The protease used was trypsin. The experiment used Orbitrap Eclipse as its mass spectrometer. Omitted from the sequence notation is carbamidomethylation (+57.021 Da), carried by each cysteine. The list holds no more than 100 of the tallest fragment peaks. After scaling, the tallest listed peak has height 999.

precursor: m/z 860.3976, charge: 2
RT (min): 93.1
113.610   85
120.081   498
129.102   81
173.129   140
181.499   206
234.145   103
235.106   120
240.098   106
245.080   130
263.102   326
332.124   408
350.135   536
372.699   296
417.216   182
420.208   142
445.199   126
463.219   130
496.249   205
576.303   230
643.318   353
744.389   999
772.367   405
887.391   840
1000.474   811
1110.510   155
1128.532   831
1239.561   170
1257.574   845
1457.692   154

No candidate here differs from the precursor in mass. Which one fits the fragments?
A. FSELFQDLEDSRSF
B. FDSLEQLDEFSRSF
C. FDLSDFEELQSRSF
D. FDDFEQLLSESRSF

Option B, FDSLEQLDEFSRSF.

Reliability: firm
Assigned peaks:
120.081 Imm-F
235.106 a_2
263.102 b_2
332.124 b_3-18
350.135 b_3
463.219 b_4
496.249 y_4
643.318 y_5
772.367 y_6
887.391 y_7
1000.474 y_8
1128.532 y_9
1239.561 y_10-18
1257.574 y_10
1457.692 y_12